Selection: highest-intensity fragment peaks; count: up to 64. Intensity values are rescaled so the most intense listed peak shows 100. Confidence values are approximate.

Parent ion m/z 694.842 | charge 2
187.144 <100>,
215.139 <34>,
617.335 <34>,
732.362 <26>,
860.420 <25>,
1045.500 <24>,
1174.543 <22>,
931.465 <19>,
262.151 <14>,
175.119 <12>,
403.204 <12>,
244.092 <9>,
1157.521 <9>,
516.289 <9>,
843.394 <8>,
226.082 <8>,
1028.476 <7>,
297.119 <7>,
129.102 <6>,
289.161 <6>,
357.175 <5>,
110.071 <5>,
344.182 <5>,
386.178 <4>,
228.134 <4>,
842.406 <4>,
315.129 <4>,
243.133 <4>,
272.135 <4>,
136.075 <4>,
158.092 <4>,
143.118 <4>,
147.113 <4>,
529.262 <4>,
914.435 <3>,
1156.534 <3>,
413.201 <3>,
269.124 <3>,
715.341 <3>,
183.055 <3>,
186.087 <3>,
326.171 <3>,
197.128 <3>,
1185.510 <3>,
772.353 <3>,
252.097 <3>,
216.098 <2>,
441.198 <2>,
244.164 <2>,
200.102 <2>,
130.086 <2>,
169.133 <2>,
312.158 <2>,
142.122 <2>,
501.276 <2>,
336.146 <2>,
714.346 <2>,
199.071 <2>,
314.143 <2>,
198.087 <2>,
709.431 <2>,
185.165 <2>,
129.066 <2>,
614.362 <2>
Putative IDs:
* TLENAQDTLNNR: 0.99
Theoretical neutral mass: 1387.6692 Da; Intensity explained: 85%; Bonds covered: 10 of 11; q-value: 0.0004; From protein: SFRICE_026235 (LOC118268399, A0A2H1WMU9); Residues: 300-311; Organism: Spodoptera frugiperda; Order not fixed by the main ion series: T1-L2
Assignments: 158.092 y1-NH3; 175.119 y1; 186.087 int(NA); 187.144 a2; 197.128 b2-H2O; 200.102 int(AQ); 215.139 b2; 216.098 int(EN-CO); 226.082 int(EN-H2O); 228.134 int(LN); 243.133 int(LE); 244.092 int(EN); 272.135 y2-NH3; 289.161 y2; 297.119 int(ENA-H2O); 314.143 int(NAQ); 315.129 int(ENA); 326.171 b3-H2O; 344.182 b3; 357.175 int(LEN); 386.178 y3-NH3; 403.204 y3; 441.198 b4-NH3; 516.289 y4; 529.262 b5; 617.335 y5; 714.346 y6-H2O; 715.341 y6-NH3; 732.362 y6; 772.353 b7; 842.406 y7-H2O; 843.394 y7-NH3; 860.420 y7; 914.435 y8-NH3; 931.465 y8; 1028.476 y9-NH3; 1045.500 y9; 1156.534 y10-H2O; 1157.521 y10-NH3; 1174.543 y10

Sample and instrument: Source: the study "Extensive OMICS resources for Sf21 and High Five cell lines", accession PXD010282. Species in the dataset: Spodoptera frugiperda and Trichoplusia ni. Recorded for this sample: strain: Sf21; material: cells; extract: tryptic peptides, high pH reversed-phase prefractionated; method: MaxQuant Andromeda peak list, HCD FTMS. Proteolytic enzyme: trypsin. Fragment peaks have been charge-reduced to 1+ wherever their charge could be determined.